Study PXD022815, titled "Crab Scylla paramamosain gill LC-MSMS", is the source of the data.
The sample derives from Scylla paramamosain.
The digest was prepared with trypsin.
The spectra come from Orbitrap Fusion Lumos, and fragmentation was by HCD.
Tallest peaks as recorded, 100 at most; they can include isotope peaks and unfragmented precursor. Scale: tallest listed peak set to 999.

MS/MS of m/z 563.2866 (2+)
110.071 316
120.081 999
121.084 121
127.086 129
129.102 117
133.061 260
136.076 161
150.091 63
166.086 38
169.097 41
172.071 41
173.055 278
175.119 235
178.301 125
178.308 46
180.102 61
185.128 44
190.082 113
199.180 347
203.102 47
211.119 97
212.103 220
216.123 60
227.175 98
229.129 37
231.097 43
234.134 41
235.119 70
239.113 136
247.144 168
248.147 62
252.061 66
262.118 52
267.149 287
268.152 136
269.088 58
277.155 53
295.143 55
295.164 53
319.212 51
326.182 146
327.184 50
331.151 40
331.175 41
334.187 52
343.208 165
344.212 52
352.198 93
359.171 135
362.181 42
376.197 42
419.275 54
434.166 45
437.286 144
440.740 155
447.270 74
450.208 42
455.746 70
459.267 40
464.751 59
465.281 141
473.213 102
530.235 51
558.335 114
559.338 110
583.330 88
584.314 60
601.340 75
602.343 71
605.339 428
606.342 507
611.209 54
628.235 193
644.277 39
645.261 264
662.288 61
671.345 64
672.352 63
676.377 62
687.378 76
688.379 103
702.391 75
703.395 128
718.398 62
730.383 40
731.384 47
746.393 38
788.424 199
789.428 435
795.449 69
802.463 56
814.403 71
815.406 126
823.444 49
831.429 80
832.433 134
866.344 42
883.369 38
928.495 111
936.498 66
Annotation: 175.119 y1, 343.208 y3, 601.340 y5, 730.383 y6, 831.429 y7, 295.143 b2, 229.129 y2-NH3, 326.182 y3-NH3, 583.330 y5-H2O, 584.314 y5-NH3, 814.403 y7-NH3, 267.149 a2, 120.081 imm. F, 121.084 imm. F+i, 327.184 y3-NH3+i, 344.212 y3+i
First choice: FFTESK(+43.01)PAR
Posterior probability: 60%
Other contenders: something else, 40%